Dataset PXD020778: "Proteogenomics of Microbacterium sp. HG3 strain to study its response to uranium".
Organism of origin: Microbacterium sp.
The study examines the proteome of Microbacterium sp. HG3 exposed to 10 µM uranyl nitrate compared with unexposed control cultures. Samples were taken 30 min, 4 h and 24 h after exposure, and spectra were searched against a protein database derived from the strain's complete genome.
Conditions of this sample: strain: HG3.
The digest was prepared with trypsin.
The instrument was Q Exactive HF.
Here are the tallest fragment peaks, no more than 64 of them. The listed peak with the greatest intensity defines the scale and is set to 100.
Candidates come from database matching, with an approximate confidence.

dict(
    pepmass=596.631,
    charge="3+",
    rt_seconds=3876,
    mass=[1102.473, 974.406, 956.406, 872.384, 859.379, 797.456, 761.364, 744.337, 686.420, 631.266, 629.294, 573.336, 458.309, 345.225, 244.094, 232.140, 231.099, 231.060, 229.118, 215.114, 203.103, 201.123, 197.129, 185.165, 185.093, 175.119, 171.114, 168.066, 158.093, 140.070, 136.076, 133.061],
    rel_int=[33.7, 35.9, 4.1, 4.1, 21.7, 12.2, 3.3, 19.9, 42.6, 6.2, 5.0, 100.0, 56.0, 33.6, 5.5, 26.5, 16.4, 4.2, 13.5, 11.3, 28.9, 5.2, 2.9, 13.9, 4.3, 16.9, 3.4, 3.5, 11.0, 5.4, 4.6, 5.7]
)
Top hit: TEDRELDDQLDLLGR
Assignment confidence: 0.99
Competing matches: none found
Formula: C73H122N22O30
Theoretical neutral mass: 1786.8697 Da
Intensity explained: 86%
Cleavages seen: 10 of 14
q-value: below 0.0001
Annotated peaks: 158.09: y1-NH3, 171.11: internal-LG, 175.12: y1, 201.12: internal-LD-CO, 203.10: a2, 215.11: y2-NH3, 229.12: internal-LD, 231.06: internal-DD, 231.10: b2, 232.14: y2, 244.09: internal-DQ, 345.23: y3, 458.31: y4, 573.34: y5, 631.27: b5, 686.42: y6, 797.46: y7-NH3, 859.38: b7, 974.41: b8, 1102.47: b9